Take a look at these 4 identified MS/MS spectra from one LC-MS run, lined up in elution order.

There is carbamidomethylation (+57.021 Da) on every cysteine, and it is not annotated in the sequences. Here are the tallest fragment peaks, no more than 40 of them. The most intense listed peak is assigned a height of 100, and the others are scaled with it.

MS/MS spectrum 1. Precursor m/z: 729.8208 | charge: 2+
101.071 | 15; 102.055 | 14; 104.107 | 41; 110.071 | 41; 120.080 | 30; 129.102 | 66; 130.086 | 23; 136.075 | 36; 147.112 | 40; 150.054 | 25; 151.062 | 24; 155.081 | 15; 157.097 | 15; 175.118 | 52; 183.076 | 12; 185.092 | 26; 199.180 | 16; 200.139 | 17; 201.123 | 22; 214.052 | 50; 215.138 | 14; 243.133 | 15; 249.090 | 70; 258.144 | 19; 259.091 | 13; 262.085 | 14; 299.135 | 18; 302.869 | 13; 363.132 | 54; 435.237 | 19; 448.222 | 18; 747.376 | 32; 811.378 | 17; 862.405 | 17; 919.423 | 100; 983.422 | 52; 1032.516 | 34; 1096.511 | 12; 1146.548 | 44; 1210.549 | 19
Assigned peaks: y1 +R at 175.118 | y3 +IM(ox) at 435.237 | y6 +FND at 811.378 | y8 +GD at 983.422 | y9 +L at 1096.511 | y10 +N at 1210.549 | b2 +TM(ox) at 249.090 | b3 +N at 363.132 | y6-CH4SO at 747.376 | y7-CH4SO at 862.405 | y8-CH4SO at 919.423 | y10-CH4SO at 1146.548 | b2-CH4SO at 185.092 | b3-CH4SO at 299.135 | imm. F at 120.080
Assignment: TM(ox)NLGDFNDIM(ox)R (near certain)
Modified residues: oxidation on M2 and oxidation on M11
Monoisotopic mass: 1457.6279 Da
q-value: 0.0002
Protein match: Trinucleotide repeat-containing gene 6B protein (Tnrc6b, Q8BKI2)
Protein positions: 1131-1142
Precursor neutral mass: 1457.627 Da
Stretches of unproven order: T1-M2, G5-D6, F7-D9, I10-M11

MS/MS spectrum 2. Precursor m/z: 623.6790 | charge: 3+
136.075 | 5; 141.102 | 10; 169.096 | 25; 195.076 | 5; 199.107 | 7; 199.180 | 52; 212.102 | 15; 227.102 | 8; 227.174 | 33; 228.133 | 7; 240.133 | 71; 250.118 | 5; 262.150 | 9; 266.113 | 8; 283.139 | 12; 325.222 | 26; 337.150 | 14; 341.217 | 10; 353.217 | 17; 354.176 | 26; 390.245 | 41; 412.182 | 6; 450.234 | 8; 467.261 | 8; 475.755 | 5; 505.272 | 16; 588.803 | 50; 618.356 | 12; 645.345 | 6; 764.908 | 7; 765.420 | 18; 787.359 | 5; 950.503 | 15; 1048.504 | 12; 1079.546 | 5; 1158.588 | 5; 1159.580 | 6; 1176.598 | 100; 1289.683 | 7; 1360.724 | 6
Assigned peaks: y3 +SRK at 390.245 | y4 +D at 505.272 | y5 +I at 618.356 | y6 +F at 765.420 | y8 +GQ at 950.503 | y8++ at 475.755 | y9 +E at 1079.546 | y10 +P at 1176.598 | y10++ at 588.803 | y11 +I at 1289.683 | y11++ at 645.345 | y12 +A at 1360.724 | y14++ +PA at 764.908 | b2 +IL at 227.174 | b3 +N at 341.217 | y10-H2O at 1158.588 | y10-NH3 at 1159.580 | a2 at 199.180 | internal-PA-CO at 141.102 | internal-PA at 169.096 | internal-PE-CO at 199.107 | internal-NP at 212.102 | internal-PE at 227.102 | internal-LN at 228.133 | internal-PAA at 240.133 | internal-NPA at 283.139 | internal-PAAI at 353.217 | internal-NPAA at 354.176 | internal-PEGQ at 412.182
Assignment: ILNPAAIPEGQFIDSRK (near certain)
Modified residues: none
Monoisotopic mass: 1868.0156 Da
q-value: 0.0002
Precursor neutral mass: 1868.015 Da
Stretches of unproven order: P4-A5, G10-Q11, S15-K17

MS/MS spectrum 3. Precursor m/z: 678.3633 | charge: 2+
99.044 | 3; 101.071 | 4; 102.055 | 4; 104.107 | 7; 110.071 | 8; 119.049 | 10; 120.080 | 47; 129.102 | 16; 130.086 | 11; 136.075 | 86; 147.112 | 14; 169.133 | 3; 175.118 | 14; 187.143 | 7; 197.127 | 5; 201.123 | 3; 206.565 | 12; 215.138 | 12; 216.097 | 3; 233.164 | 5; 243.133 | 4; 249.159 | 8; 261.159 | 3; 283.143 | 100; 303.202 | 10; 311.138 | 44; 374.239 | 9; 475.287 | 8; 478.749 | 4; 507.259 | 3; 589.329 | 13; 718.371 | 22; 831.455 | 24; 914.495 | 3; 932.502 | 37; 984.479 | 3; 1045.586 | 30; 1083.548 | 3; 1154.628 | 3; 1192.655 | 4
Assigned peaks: y1 +K at 147.112 | y3 +GV at 303.202 | y4 +A at 374.239 | y5 +T at 475.287 | y6 +N at 589.329 | y7 +E at 718.371 | y8 +L at 831.455 | y9 +T at 932.502 | y10 +L at 1045.586 | y11 +F at 1192.655 | b2 +YF at 311.138 | y1-H2O at 129.102 | y1-NH3 at 130.086 | y9-H2O at 914.495 | b4-H2O at 507.259 | a2 at 283.143 | internal-LT-CO at 187.143 | internal-LT-H2O at 197.127 | internal-LT at 215.138 | internal-NT at 216.097 | internal-FL-CO at 233.164 | internal-LE at 243.133 | internal-FL at 261.159 | imm. E at 102.055 | imm. F at 120.080 | imm. Y at 136.075
Assignment: YFLTLENTAGVK (near certain)
Modified residues: none
Monoisotopic mass: 1354.7133 Da
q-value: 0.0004
Protein match: Titin (Ttn, A2ASS6)
Protein positions: 30507-30518
Precursor neutral mass: 1354.712 Da
Stretches of unproven order: G10-V11

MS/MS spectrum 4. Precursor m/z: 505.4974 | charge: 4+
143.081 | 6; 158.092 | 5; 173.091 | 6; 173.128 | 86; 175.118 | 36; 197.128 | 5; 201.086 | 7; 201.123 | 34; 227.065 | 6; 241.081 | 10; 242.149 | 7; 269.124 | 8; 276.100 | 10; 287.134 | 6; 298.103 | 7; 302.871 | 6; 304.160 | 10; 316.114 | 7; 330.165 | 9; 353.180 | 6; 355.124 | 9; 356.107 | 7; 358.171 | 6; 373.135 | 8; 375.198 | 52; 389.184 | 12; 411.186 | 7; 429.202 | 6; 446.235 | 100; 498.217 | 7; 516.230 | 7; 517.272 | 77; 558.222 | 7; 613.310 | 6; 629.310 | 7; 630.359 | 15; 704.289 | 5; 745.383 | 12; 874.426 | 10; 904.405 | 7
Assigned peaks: y1 +R at 175.118 | y2 +E at 304.160 | y3 +A at 375.198 | y4 +A at 446.235 | y5 +A at 517.272 | y6 +L at 630.359 | y7 +D at 745.383 | y8 +E at 874.426 | b2 +SL at 201.123 | b3 +E at 330.165 | b5 +AD at 516.230 | b6 +L at 629.310 | b8 +M(ox)Q at 904.405 | y1-NH3 at 158.092 | y2-NH3 at 287.134 | y3-NH3 at 358.171 | y11-H2O++ at 613.310 | b5-H2O at 498.217 | a2 at 173.128 | internal-AA at 143.081 | internal-EA-CO at 173.091 | internal-EA at 201.086 | internal-QL at 242.149 | internal-M(ox)Q at 276.100 | internal-EAD-H2O at 298.103 | internal-EAD at 316.114 | internal-QED-H2O at 355.124 | internal-QED at 373.135 | internal-LM(ox)Q at 389.184
Assignment: SLEADLM(ox)QLQEDLAAAER (near certain)
Modified residues: oxidation on M7
Monoisotopic mass: 2017.9626 Da
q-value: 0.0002
Protein match: Myosin-11 (Myh11, O08638)
Protein positions: 1684-1701
Precursor neutral mass: 2017.960 Da
Stretches of unproven order: S1-L2, A4-D5, M7-Q8, L9-Q10

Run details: Sample organism: Mus musculus. Sample conditions: genotype: wild type; treatment: anti-MCCA antibody pull-down. enzyme=trypsin. Spectra from Q Exactive, fragmentation method HCD.